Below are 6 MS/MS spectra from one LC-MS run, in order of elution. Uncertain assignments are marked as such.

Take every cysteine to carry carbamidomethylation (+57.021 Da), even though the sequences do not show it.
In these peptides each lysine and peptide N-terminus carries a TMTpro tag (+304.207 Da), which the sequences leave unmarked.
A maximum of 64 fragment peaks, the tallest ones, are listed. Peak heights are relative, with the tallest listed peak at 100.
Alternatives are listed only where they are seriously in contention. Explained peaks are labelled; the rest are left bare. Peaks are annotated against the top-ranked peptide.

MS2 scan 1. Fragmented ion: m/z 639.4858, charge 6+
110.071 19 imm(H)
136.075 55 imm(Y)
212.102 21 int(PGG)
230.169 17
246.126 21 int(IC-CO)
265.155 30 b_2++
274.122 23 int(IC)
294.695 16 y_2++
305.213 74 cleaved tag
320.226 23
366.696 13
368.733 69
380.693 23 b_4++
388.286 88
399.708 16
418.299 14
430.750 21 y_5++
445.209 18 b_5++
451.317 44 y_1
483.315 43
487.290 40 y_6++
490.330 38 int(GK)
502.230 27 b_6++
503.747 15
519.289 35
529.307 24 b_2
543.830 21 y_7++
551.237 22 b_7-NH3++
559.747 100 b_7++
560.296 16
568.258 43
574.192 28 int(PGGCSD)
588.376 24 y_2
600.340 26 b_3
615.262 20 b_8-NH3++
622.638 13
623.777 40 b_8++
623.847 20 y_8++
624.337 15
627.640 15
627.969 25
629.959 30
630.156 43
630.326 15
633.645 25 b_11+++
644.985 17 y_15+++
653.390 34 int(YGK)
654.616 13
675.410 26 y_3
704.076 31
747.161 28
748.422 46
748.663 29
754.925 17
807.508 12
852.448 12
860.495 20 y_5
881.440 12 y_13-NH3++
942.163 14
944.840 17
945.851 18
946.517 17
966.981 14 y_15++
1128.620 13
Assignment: SHACENDQYGKPGGCSDICLLANSHK with an M+1 precursor
ID confidence: 0.99

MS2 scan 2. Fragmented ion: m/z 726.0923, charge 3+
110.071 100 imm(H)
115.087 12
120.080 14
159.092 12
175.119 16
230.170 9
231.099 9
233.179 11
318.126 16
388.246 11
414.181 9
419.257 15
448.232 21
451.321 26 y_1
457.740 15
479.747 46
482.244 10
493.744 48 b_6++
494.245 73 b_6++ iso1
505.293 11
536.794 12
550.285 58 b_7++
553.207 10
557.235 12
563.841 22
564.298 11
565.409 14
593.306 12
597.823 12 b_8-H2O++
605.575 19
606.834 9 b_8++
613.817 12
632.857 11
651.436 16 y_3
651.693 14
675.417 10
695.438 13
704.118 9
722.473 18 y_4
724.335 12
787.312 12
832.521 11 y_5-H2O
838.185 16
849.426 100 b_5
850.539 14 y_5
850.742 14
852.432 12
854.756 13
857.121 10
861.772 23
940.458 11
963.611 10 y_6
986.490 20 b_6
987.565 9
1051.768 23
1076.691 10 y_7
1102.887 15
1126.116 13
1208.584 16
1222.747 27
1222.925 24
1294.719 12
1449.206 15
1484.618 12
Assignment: QAETDHLILQASLK with an M+1 precursor
ID confidence: 0.99

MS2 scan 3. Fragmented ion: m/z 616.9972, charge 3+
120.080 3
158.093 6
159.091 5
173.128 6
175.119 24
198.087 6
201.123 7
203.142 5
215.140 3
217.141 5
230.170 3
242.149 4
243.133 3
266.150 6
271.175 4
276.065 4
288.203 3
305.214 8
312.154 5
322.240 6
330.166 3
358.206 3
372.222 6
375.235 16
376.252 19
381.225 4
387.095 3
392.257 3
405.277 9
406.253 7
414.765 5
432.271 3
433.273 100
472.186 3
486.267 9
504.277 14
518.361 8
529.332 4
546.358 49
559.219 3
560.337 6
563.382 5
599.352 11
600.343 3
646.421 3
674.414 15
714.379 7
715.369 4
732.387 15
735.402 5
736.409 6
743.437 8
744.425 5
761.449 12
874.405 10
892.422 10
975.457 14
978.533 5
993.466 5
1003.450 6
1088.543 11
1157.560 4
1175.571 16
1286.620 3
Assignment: none found

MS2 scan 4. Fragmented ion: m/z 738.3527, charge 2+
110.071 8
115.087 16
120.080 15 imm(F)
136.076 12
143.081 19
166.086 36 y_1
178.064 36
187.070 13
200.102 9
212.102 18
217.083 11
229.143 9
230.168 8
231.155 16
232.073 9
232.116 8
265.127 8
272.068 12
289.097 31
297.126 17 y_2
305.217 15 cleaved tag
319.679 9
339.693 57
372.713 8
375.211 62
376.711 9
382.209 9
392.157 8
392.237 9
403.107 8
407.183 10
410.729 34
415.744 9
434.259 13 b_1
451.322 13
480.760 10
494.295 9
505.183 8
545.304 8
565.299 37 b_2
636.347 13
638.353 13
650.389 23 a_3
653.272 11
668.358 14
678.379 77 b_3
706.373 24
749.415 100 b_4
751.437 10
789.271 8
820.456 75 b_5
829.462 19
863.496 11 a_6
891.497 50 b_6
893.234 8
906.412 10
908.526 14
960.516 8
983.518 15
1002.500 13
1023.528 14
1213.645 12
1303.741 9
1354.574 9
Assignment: EMLAAACQMF
ID confidence: 0.99

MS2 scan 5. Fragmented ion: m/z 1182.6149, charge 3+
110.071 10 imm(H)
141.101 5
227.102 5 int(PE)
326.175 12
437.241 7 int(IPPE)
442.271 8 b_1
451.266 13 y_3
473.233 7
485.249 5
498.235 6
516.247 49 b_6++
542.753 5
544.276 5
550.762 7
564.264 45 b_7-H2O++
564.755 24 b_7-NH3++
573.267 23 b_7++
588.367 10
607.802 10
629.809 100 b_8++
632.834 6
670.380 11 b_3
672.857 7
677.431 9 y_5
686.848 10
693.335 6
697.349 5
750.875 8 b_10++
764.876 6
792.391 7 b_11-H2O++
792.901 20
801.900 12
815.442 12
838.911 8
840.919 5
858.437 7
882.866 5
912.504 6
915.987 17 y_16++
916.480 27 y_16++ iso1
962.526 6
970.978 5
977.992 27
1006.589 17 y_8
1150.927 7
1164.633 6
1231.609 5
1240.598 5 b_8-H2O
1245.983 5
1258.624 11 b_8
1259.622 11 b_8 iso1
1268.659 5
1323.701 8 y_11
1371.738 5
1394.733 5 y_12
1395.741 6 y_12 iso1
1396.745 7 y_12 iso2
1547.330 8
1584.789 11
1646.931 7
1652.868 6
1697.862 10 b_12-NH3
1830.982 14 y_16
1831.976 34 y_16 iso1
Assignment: HLDCNSNLLETIPPELAGMESLELLYLR with an M+1 precursor
ID confidence: 0.90

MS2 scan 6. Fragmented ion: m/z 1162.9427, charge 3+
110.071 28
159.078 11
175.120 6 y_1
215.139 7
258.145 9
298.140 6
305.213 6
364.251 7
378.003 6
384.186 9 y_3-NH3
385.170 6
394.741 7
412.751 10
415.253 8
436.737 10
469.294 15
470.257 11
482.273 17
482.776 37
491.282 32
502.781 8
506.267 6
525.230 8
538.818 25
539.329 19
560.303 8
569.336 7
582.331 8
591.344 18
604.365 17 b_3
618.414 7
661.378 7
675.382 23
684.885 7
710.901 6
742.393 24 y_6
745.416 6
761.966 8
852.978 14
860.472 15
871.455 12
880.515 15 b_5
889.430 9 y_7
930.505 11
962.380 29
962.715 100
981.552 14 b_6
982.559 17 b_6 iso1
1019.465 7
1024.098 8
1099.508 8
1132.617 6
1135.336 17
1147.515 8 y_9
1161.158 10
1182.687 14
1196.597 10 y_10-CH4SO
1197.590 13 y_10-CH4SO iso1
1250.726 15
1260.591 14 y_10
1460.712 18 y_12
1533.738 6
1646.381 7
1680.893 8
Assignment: AVEYLTLSSVASTDVLATVLEEM(ox)PPFPER with an M+2 precursor
ID confidence: 0.90

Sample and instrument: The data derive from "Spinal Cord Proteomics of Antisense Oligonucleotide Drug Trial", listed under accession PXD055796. Sample: Homo sapiens. Sample conditions: run type: fraction series; material: spinal cord tissue; extract: high-pH reversed-phase peptide fraction; fraction: 87. The digest was prepared with trypsin. Data were collected with HCD fragmentation on Orbitrap Astral.